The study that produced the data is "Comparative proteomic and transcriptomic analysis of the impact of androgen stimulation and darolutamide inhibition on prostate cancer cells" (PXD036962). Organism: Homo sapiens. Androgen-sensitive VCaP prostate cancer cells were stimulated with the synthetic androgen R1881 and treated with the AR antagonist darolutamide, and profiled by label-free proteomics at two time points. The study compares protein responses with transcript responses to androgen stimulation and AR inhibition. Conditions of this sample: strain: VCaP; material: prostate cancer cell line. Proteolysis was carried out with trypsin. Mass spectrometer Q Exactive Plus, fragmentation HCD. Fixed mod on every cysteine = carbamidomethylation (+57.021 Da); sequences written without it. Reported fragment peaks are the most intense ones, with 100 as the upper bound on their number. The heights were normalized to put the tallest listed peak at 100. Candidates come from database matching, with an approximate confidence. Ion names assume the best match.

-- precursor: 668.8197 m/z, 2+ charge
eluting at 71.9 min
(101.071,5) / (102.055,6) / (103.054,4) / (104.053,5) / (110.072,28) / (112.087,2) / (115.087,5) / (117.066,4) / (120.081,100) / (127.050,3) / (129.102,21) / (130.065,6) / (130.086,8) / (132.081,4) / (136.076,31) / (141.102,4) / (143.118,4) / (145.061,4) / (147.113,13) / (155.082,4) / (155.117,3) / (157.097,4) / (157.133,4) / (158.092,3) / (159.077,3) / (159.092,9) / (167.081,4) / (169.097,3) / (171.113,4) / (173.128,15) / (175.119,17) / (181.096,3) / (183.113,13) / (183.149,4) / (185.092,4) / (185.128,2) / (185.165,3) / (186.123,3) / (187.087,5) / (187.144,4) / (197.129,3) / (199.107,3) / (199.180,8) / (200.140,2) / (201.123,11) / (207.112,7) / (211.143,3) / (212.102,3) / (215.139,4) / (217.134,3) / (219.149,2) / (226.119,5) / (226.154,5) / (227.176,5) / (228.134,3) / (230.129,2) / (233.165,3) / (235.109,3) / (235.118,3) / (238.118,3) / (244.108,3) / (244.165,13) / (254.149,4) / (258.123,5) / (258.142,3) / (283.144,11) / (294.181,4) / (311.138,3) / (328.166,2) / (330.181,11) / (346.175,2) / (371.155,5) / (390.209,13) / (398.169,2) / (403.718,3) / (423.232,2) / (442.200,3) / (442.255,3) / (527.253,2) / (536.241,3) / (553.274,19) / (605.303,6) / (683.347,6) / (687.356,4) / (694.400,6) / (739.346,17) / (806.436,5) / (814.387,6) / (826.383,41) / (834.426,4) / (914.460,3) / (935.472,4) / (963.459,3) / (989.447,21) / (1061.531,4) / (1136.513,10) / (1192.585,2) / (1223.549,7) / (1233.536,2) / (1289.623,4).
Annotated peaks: [(112.09, "immonium R-NH3"), (117.07, "internal GS-CO"), (120.08, "immonium F"), (127.05, "internal GS-H2O"), (136.08, "immonium Y"), (145.06, "internal GS"), (158.09, "y1-NH3"), (159.08, "internal SA"), (159.09, "immonium W"), (173.13, "a2"), (175.12, "y1"), (183.11, "b2-H2O"), (201.12, "b2"), (207.11, "internal SF-CO"), (235.11, "internal SF"), (283.14, "internal FY-CO"), (311.14, "internal FY"), (330.18, "b3-H2O"), (390.21, "y4"), (398.17, "internal SFY"), (536.24, "y5-NH3"), (553.27, "y5"), (739.35, "y6"), (826.38, "y7"), (989.45, "y8"), (1136.51, "y9"), (1223.55, "y10")]
Sequence: LSFYSWYGSAR
Confidence in the match: confident, 99%
Competing matches: n/a
Chemical formula: C64H85N15O17
Error: +0.0 ppm
Bonds covered: 8 of 10
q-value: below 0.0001
Precursor neutral mass: 1335.625 Da
Stretches of unproven order: G8-A10